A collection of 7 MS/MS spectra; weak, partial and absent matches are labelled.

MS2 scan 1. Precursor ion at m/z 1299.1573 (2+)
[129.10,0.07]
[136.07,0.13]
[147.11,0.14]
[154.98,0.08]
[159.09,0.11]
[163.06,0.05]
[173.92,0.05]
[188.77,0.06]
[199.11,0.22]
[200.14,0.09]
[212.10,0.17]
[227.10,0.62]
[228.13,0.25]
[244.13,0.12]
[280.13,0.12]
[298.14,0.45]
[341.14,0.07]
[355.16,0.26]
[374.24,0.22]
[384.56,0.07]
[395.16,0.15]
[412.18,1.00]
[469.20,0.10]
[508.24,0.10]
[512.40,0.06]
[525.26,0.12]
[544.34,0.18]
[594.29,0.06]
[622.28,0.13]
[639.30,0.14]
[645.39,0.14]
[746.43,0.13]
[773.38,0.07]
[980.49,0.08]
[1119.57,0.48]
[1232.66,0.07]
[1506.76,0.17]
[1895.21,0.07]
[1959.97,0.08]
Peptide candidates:
- INPEANPEQVC[+57.0215]LLGC[+57.0215]GVTTGLGAVK [90%]
Monoisotopic mass: 2596.2989 Da; Error: +0.4 ppm; Bonds covered: 10 of 24; Order not shown by the fragments: I1-N2, P3-A5, P7-L12, G14-V17, G20-L21, G22-V24
What each peak is:
  129.10 y1-H2O
  147.11 y1
  200.14 a2
  228.13 b2
  280.13 int PEA-H2O
  298.14 int PEA
  341.14 int NPE
  355.16 int PEQ
  374.24 y4
  412.18 int NPEA
  469.20 int NPEQ
  508.24 b5-NH3
  525.26 b5
  544.34 y6
  622.28 b6-NH3
  639.30 b6
  645.39 y7
  746.43 y8
  1119.57 y12
  1232.66 y13

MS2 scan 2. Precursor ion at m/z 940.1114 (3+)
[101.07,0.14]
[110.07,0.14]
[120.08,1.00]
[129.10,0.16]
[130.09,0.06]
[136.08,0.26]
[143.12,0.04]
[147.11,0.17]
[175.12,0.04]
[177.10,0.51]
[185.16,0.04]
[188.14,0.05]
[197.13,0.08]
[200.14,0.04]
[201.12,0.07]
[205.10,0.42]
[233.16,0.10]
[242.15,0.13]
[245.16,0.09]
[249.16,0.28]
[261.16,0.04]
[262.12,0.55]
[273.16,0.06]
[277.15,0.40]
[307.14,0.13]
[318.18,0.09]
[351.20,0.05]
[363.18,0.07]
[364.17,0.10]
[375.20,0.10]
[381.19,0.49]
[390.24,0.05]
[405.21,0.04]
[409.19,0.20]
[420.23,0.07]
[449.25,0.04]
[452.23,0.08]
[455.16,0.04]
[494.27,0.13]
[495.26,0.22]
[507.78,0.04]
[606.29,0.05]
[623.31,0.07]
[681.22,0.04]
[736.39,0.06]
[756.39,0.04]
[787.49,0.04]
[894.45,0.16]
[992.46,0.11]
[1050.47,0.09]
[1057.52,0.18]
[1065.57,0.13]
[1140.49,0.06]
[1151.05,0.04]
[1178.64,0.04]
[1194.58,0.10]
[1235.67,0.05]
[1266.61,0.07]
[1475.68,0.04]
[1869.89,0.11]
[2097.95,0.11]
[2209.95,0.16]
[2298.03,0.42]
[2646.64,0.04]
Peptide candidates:
- GFGFIAQDNGGQDVFAHYSAIQGSGFK [99%]
Monoisotopic mass: 2817.3147 Da; Error: -0.8 ppm; Bonds covered: 13 of 26; Order not shown by the fragments: G1-F2, I5-Q7, D8-D13, V14-A16, S19-A20, G23-S24, G25-F26
What each peak is:
  101.07 immonium Q
  110.07 immonium H
  120.08 immonium F
  129.10 y1-H2O
  130.09 y1-NH3
  136.08 immonium Y
  147.11 y1
  177.10 a2
  205.10 b2
  233.16 int FI-CO
  242.15 int IQ
  261.16 int FI
  262.12 b3
  277.15 y2-NH3
  318.18 int GFI
  351.20 y3
  381.19 a4
  409.19 b4
  420.23 y4-H2O
  495.26 y5
  606.29 y6-NH3
  623.31 y6
  736.39 y7
  756.39 y14++
  894.45 y9
  1057.52 y10
  1194.58 y11
  2097.95 y20

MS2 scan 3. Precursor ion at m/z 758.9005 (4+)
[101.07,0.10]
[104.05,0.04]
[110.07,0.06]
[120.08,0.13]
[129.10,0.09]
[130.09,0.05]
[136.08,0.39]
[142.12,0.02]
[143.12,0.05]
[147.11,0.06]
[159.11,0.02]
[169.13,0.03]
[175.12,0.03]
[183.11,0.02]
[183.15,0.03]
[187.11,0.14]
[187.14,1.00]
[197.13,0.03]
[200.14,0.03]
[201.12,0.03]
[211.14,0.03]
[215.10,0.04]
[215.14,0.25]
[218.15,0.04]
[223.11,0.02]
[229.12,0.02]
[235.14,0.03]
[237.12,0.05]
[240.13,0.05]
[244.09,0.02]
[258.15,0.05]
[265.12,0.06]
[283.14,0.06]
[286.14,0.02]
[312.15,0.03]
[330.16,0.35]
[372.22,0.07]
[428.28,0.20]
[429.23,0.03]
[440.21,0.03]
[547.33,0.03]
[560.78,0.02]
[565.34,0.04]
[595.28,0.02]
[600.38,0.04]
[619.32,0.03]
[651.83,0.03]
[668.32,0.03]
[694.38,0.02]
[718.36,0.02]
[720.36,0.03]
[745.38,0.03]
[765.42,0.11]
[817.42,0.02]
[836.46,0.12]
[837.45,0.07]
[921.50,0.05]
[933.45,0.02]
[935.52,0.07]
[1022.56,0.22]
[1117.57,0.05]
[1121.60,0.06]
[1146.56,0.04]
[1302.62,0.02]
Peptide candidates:
- TLDVFTTRPDTLMGVTYVSVAAEHPLAK [90%]
Monoisotopic mass: 3031.5689 Da; Error: +1.3 ppm; Bonds covered: 13 of 27; Order not shown by the fragments: T1-L2, F5-D10, T11-V18, P25-L26
What each peak is:
  104.05 immonium M
  110.07 immonium H
  120.08 immonium F
  129.10 y1-H2O
  130.09 y1-NH3
  136.08 immonium Y
  147.11 y1
  159.11 int VS-CO
  183.15 int PL-CO
  187.11 int VS
  187.14 a2
  197.13 b2-H2O
  200.14 y2-H2O
  201.12 y2-NH3
  211.14 int PL
  215.10 int DV
  215.14 b2
  218.15 y2
  229.12 int LD
  237.12 int TY-CO
  240.13 int GVT-H2O
  258.15 int GVT
  265.12 int TY
  312.15 b3-H2O
  330.16 b3
  428.28 y4
  429.23 b4
  565.34 y5
  694.38 y6
  765.42 y7
  836.46 y8
  935.52 y9
  1022.56 y10
  1146.56 b10

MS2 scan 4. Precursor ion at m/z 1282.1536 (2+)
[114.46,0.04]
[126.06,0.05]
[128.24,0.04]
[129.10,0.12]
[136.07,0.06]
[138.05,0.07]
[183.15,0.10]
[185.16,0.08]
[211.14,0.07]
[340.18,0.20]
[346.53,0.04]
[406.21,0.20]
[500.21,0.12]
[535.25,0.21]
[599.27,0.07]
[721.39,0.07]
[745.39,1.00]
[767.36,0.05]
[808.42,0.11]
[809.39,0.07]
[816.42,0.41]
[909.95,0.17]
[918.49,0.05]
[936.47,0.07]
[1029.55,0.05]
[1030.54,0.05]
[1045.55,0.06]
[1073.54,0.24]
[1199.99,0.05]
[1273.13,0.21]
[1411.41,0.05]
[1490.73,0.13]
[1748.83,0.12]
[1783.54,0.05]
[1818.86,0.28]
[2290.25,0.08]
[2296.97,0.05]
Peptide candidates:
- IVAQATHSQHPSEFTIAPIEC[+57.0215]VK [90%]
Monoisotopic mass: 2562.2901 Da; Error: +1.0 ppm; Bonds covered: 8 of 22; Order not shown by the fragments: I1-H7, Q9-H10, P11-F14, T15-I16, P18-I19, C21-K23
What each peak is:
  129.10 y1-H2O
  183.15 int PI-CO
  185.16 a2
  211.14 int PI
  340.18 int PIE
  406.21 y3
  500.21 int PIEC[+57.0215]
  535.25 y4
  721.39 b7
  745.39 y6
  767.36 b14++
  808.42 b8
  816.42 y7
  909.95 b17++
  1045.55 a10
  1073.54 b10
  1273.13 prec-H2O++
  1490.73 y13

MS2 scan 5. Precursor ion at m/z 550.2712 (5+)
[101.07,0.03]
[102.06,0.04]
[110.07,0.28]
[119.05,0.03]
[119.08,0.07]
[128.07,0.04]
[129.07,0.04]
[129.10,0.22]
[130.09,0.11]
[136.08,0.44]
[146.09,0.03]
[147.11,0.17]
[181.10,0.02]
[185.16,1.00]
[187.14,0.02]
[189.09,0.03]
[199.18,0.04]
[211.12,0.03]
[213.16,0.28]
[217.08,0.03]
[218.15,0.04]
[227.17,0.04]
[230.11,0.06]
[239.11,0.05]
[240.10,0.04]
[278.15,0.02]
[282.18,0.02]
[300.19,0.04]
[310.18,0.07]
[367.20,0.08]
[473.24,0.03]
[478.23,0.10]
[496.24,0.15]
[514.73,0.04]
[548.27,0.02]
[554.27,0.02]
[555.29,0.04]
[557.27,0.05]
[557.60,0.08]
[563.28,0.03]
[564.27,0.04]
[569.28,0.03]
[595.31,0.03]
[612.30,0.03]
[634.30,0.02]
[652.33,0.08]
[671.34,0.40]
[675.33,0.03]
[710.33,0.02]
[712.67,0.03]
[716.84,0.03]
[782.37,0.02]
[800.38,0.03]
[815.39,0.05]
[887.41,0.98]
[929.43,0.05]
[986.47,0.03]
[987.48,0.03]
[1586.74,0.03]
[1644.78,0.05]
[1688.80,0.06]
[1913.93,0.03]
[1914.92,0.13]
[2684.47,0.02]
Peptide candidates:
- QQLTQHHGDHALTHTLNYGVEGYK [90%]
Monoisotopic mass: 2746.3212 Da; Error: -0.6 ppm; Bonds covered: 9 of 23; Order not shown by the fragments: Q1-T15
What each peak is:
  101.07 a1
  102.06 immonium E
  110.07 immonium H
  129.10 y1-H2O
  130.09 y1-NH3
  136.08 immonium Y
  147.11 y1
  239.11 b2-H2O
  240.10 b2-NH3
  310.18 y2
  367.20 y3
  478.23 y4-H2O
  496.24 y4
  514.73 b9-NH3++
  563.28 y10-H2O++
  569.28 b15+++
  595.31 y5
  652.33 y6
  675.33 b12-NH3++
  815.39 y7
  929.43 y8
  1586.74 b14-H2O
  1688.80 b15-NH3
  1914.92 b17-H2O

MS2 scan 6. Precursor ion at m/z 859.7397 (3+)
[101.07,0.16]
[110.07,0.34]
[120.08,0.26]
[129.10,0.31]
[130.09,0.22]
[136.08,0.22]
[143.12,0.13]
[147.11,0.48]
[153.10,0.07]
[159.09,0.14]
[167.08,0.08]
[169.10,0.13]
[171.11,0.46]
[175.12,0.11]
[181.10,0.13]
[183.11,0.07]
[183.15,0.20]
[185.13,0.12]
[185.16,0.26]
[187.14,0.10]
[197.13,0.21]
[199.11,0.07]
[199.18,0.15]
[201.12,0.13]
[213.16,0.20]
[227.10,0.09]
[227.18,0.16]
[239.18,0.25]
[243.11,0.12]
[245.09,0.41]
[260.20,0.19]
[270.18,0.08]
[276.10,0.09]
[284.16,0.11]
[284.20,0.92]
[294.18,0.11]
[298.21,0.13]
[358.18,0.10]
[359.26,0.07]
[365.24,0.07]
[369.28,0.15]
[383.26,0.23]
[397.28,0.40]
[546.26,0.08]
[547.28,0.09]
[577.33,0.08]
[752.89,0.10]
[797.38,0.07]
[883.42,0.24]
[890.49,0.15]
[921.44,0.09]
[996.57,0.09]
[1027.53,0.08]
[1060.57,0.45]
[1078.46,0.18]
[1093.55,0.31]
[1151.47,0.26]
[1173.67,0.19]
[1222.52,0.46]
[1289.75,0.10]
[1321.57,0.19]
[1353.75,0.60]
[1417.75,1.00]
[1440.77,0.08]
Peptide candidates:
- QNWASHVSADLM[+15.9949]QPLSSDTAQFK [60%]
- something unlisted [40%]
What each peak is:
  101.07 a1
  110.07 immonium H
  120.08 immonium F
  129.10 y1-H2O
  130.09 y1-NH3
  147.11 y1
  159.09 immonium W
  243.11 b2
  294.18 y2
  547.28 y10++
  883.42 y8
  1078.46 b10-H2O
  1093.55 y10

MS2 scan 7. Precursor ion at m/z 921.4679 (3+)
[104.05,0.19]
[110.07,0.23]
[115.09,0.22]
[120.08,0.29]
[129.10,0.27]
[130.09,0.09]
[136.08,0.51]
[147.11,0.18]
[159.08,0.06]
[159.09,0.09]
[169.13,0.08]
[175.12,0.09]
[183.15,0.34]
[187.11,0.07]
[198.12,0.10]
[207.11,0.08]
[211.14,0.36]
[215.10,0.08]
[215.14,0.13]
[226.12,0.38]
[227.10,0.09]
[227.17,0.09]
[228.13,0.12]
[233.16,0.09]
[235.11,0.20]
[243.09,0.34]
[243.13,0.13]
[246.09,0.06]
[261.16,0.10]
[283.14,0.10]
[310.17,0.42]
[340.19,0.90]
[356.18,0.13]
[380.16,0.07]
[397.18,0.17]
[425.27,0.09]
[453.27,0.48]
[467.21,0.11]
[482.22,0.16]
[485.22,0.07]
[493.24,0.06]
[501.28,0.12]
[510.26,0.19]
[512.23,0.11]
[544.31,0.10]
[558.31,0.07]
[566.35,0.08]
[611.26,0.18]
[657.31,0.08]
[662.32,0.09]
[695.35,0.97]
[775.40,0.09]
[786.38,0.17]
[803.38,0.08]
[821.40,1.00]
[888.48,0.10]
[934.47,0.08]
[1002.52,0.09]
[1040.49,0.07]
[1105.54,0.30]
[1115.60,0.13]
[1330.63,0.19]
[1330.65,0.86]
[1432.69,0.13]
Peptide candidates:
- VDNPVHLLNLMGEPQGNLPIEGDYK [99%]
Monoisotopic mass: 2761.3745 Da; Error: +2.7 ppm; Bonds covered: 14 of 24; Order not shown by the fragments: V1-D2, N3-H6, M11-E13, P14-Q15, G16-N17, P19-I20, G22-D23
What each peak is:
  104.05 immonium M
  110.07 immonium H
  129.10 y1-H2O
  130.09 y1-NH3
  136.08 immonium Y
  147.11 y1
  187.11 a2
  215.10 b2
  283.14 int PQG
  310.17 y2
  340.19 int PIE
  453.27 int LPIE
  482.22 y4
  493.24 b9-NH3++
  510.26 int PQGNL
  558.31 b10++
  611.26 y5
  657.31 y12-NH3++
  662.32 b6
  775.40 b7
  803.38 y7-H2O
  821.40 y7
  888.48 b8
  934.47 y8
  1002.52 b9
  1105.54 y10
  1115.60 b10
  1330.65 y12
  1432.69 b13

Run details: Proteolysis: trypsin. Instrument: Q Exactive. The software merged each recognised isotope cluster into one peak at charge 1.